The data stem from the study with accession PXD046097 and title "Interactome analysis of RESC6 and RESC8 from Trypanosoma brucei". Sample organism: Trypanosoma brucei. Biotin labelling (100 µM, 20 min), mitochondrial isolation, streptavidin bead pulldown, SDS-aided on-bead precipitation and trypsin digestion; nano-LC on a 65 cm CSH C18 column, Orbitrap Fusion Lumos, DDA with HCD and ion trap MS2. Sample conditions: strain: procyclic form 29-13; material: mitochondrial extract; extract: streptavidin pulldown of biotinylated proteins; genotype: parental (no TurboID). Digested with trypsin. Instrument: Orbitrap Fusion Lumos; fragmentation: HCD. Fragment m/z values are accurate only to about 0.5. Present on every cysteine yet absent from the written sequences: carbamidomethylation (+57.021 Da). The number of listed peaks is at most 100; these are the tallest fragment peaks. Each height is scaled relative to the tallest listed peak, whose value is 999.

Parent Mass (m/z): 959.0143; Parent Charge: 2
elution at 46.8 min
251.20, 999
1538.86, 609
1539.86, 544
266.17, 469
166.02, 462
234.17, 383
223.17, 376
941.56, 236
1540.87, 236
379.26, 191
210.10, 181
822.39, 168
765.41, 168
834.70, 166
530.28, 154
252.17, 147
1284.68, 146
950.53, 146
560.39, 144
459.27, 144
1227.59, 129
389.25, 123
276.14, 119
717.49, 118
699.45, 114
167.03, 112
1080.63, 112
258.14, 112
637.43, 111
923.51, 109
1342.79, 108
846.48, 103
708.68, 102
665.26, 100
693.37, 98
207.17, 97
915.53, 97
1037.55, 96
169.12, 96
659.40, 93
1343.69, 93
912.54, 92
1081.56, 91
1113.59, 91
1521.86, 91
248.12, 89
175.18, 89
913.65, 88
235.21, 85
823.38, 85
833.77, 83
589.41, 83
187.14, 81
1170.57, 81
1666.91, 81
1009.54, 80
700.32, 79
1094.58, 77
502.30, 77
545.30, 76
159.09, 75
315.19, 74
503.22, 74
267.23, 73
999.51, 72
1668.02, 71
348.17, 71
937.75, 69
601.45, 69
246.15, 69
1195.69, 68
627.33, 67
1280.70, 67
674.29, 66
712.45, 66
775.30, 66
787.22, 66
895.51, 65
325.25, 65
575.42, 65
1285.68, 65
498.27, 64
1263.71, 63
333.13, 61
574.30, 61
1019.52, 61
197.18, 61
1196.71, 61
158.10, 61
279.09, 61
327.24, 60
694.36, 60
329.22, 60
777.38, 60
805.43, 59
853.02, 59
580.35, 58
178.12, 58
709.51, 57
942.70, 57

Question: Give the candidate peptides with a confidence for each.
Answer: IHKPVFDAYEQSLLEK, probability 99%

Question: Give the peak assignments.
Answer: a2+ 223.17; b2+ 251.20; y2-H2O+ 258.14; y2+ 276.14; b3+ 379.26; y3+ 389.25; b4-NH3+ 459.27; y4+ 502.30; b5+ 575.42; y5+ 589.41; y6-H2O+ 699.45; y6+ 717.49; y7+ 846.48; y8+ 1009.54; y9+ 1080.63; y9+ isotope 1081.56; y10+ 1195.69; y10+ isotope 1196.71; y11+ 1342.79; y11+ isotope 1343.69; y13-NH3+ 1521.86; y13+ 1538.86; y13+ isotope 1539.86; y14+ 1666.91; y14+ isotope 1668.02